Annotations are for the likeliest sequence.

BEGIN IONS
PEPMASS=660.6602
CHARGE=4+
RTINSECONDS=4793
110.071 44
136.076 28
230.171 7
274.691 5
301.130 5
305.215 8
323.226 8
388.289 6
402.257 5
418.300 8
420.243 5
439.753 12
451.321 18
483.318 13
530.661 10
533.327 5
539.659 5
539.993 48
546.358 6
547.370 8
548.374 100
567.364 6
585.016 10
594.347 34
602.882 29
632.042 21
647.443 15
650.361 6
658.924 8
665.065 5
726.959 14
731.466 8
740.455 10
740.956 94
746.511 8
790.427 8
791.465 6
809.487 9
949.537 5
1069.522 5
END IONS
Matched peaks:
m/z 110.071: imm. H
m/z 136.076: imm. Y
m/z 274.691: y2^2
m/z 301.130: internal YH
m/z 305.215: cleaved tag
m/z 420.243: b1
m/z 451.321: y1
m/z 483.318: b3^2
m/z 533.327: b2
m/z 539.993: b9^3
m/z 548.374: y2
m/z 567.364: b5^2
m/z 594.347: b10^3
m/z 602.882: b6^2
m/z 632.042: b11^3
m/z 647.443: y3
m/z 665.065: b12^3
m/z 740.956: b8^2
m/z 746.511: y4
m/z 809.487: b9^2
Top hit: (tmtpro)-DIK(tmtpro)PAALYHYLVVPK(tmtpro)
ID confidence: almost certain, 99%
Modifications: a TMTpro tag on the N-terminus, a TMTpro tag on K3 and a TMTpro tag on K15
Calculated monoisotopic mass: 2638.6032 Da
Backbone bonds with an ion: 12 of 14
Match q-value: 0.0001
Precursor neutral mass: 2638.612 Da
Order not fixed by the main ion series: P4-A5, L7-Y8

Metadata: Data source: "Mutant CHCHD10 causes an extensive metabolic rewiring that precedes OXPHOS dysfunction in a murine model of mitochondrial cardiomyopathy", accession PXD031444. Species of origin: Mus musculus. Recorded for this sample: material: heart. Digestion: trypsin. Acquisition: HCD on Orbitrap Fusion Lumos.